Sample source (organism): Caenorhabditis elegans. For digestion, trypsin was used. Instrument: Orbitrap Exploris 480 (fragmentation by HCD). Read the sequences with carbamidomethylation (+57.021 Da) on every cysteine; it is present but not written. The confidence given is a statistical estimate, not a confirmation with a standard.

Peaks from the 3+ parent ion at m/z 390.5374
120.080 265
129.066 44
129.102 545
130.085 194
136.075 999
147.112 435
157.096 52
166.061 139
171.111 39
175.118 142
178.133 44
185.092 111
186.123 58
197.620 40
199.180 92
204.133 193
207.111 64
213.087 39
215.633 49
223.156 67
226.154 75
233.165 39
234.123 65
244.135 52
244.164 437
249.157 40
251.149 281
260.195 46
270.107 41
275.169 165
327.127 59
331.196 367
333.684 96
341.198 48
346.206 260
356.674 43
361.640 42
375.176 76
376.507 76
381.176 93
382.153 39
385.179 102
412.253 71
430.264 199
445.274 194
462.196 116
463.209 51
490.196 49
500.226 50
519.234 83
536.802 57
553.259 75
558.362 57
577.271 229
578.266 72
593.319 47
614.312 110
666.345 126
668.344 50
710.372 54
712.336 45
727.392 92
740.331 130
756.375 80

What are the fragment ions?
136.08 is immonium Y, 129.10 is y1-H2O, 244.16 is y2, 147.11 is y1, 331.20 is y3, 251.15 is b2, 577.27 is b6, 430.26 is y4, 130.09 is y1-NH3, 740.33 is b7, 185.09 is int. SP, 226.15 is y2-H2O, 412.25 is y4-H2O, 223.16 is a2, 327.13 is int. PDGG, 157.10 is y3-H2O(2+), 215.63 is y4(2+), 712.34 is a7, 270.11 is int. PDG, 213.09 is int. PD

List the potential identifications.
IHPDGGYVSPK (prob. 0.99)

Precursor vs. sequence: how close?
Using the theoretical m/z of 390.5365, one obtains an error of +2.3 ppm.

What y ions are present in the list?
y1, y2, y3 and y4.

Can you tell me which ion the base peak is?
Peak at m/z 136.075, assigned immonium Y: the immonium ion of tyrosine.

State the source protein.
Hunchback-like protein (hbl-1, Q9XYD3), residues 92 to 102.